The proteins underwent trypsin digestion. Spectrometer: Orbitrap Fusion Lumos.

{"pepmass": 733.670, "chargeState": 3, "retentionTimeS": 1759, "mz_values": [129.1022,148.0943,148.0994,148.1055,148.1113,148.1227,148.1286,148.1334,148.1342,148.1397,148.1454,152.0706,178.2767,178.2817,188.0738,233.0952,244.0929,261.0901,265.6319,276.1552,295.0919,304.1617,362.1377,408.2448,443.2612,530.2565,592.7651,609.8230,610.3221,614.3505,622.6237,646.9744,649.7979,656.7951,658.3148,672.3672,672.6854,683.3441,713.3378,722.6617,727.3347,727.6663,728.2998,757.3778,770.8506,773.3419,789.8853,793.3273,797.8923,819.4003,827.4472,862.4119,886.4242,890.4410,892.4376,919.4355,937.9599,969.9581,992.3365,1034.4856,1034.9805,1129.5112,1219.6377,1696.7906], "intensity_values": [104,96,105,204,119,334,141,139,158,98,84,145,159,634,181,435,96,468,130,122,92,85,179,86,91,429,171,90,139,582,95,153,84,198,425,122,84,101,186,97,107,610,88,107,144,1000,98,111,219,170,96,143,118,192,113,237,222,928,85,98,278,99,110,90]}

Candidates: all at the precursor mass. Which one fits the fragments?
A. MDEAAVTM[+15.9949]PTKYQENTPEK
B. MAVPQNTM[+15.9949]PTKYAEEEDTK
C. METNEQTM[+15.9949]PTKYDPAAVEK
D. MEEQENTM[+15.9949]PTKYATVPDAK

Answer: C (METNEQTM[+15.9949]PTKYDPAAVEK). The b and y ions that match come to 2 for A, 1 for B, 13 for C and 3 for D.

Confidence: 0.99
Matched peaks:
mz,ion
969.96,y17^2+
727.67,precursor-H2O^3+
614.35,y6
261.09,b2
233.10,a2
919.44,y16^2+
937.96,y17-CH4SO^2+
797.89,y14^2+
362.14,b3
646.97,y17^3+
862.41,y15^2+
276.16,y2
892.44,y8
793.33,b13^2+
129.10,y1-H2O
683.34,y12^2+
1034.49,y18^2+
609.82,y11^2+